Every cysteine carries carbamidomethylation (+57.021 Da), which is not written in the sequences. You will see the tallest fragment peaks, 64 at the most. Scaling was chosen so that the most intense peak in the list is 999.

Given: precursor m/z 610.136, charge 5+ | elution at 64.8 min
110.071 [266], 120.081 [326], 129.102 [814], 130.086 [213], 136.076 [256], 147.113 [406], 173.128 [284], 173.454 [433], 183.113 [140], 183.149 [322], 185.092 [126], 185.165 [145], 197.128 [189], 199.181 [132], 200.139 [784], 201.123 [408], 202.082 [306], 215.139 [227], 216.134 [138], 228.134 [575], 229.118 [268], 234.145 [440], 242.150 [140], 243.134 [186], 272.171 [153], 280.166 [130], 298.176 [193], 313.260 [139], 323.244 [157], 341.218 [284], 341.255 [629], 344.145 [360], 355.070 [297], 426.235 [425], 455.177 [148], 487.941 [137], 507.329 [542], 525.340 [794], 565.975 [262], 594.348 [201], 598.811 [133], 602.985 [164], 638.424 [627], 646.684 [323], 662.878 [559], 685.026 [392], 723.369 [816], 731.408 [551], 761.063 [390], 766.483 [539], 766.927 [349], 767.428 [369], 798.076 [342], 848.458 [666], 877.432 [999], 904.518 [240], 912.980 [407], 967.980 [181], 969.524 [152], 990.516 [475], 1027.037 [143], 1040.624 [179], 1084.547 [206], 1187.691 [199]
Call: KIVPSLQLDDLEYAHHFGGVRPQVISK (confidence 0.99)
Cleavages seen: 16 of 26; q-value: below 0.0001; Precursor neutral mass: 3045.644 Da; Stretches of unproven order: K1-V3, P4-S5, G18-I25
Labelled peaks: immonium H = 110.071, immonium F = 120.081, y1-H2O = 129.102, y1-NH3 = 130.086, immonium Y = 136.076, y1 = 147.113, int. SL-CO = 173.128, int. SL-H2O = 183.113, int. PS = 185.092, int. VP = 197.128, int. QV-CO = 200.139, int. SL = 201.123, y4-NH3++ = 215.139, y2-H2O = 216.134, int. QV = 228.134, int. LD = 229.118, y2 = 234.145, int. LQ = 242.150, int. LE = 243.134, int. PSL-H2O = 280.166, int. PSL = 298.176, a3 = 313.260, b3-H2O = 323.244, int. QVI = 341.218, b3 = 341.255, int. LDD = 344.145, int. PSLQ = 426.235, y13+++ = 487.941, b5-H2O = 507.329, b5 = 525.340, y15+++ = 565.975, y11++ = 594.348, b6 = 638.424, y17+++ = 646.684, y12++ = 662.878, y18+++ = 685.026, y19+++ = 723.369, y13++ = 731.408, y20+++ = 761.063, b7 = 766.483, y14++ = 766.927, y14++ iso1 = 767.428, y15++ = 848.458, y16++ = 912.980, y17++ = 969.524, y18++ = 1027.037, y10 = 1040.624, y19++ = 1084.547, y11 = 1187.691

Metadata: The study's record names Sulfurospirillum multivorans and Sulfurospirillum cavolei NBRC 109482. The sample: material: cells; extract: crude extract, short SDS gel cleanup. The proteins underwent trypsin digestion. Recorded with HCD fragmentation (instrument: Orbitrap Fusion).